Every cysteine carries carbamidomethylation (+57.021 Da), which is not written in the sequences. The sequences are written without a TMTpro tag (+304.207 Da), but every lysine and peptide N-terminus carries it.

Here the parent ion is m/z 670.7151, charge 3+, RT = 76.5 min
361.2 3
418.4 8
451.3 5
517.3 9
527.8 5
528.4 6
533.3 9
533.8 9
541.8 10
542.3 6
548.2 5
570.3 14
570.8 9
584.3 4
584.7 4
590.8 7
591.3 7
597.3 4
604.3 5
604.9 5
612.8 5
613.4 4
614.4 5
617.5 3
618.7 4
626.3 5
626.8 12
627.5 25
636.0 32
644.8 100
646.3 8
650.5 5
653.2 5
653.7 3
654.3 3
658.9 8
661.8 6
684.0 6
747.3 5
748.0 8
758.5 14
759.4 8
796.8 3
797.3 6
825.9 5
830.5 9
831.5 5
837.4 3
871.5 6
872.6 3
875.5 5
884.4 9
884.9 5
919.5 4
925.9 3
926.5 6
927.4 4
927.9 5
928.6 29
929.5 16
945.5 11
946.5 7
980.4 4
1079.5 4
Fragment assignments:
y3 +VSR 361.2
y5 +GV 517.3
y7 +LQ 758.5
y8 +L 871.5
y9 +G 928.6
y10²⁺ +H 533.8
y11²⁺ +D 590.8
b1 +L 418.4
b3 +PV 614.4
b5 +TD 830.5
b6 +D 945.5
b7²⁺ +H 541.8
b8²⁺ +G 570.3
b9²⁺ +L 626.8
y7 isotope 759.4
b5 isotope 831.5
y8 isotope 872.6
y9 isotope 929.5
b6 isotope 946.5
Suggested sequence: LPVTDDHGLLQGVVSR 99%
Mods: only the fixed ones; Chemical formula: C82[13C]7H149N23[15N]2O27; Monoisotopic mass: 2009.1230 Da; Cleavages seen: 9 of 15; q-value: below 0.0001; Protein: Inosine-5'-monophosphate dehydrogenase (KY5_7226, A0A291QL94); Protein positions: 121-136; Species: Streptomyces formicae

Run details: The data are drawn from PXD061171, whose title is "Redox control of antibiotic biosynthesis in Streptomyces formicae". The origin of the sample is Streptomyces formicae. The sample: material: whole-cell biomass; medium: SFM agar; time: 5 days growth. The peptides result from digestion with trypsin. MS2 spectra: CID, acquired on Orbitrap Eclipse. Low-resolution MS/MS; allow 0.5 m/z on fragment masses.